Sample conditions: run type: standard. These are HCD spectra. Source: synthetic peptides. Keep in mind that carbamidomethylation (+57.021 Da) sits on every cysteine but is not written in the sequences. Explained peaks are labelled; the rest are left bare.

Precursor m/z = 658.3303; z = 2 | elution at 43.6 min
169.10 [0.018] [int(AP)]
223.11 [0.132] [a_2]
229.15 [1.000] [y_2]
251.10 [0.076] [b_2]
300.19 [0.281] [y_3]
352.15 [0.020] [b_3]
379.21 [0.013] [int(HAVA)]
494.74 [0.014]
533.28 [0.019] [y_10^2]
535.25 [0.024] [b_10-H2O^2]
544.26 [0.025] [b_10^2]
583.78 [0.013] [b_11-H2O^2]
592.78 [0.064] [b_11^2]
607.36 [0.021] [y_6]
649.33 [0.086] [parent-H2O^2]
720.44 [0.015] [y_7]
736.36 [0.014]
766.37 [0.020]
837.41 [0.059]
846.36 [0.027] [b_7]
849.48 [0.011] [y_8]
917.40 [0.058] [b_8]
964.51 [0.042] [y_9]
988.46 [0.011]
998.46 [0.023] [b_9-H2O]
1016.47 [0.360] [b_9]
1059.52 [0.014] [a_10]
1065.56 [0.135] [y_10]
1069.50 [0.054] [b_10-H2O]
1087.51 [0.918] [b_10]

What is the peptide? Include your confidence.
SYTDELHAVAPL (confident, 99%)

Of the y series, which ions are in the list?
y2, y3, y6, y7, y8, y9 and y10.

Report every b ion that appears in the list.
b2, b3, b7, b8, b9, b10 and b11.

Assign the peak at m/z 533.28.
Ion y_10^2 is the peak at m/z 533.28: the last 10 residues (TDELHAVAPL), charge 2+.

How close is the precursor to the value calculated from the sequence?
A theoretical m/z of 658.3301 puts the error at +0.4 ppm.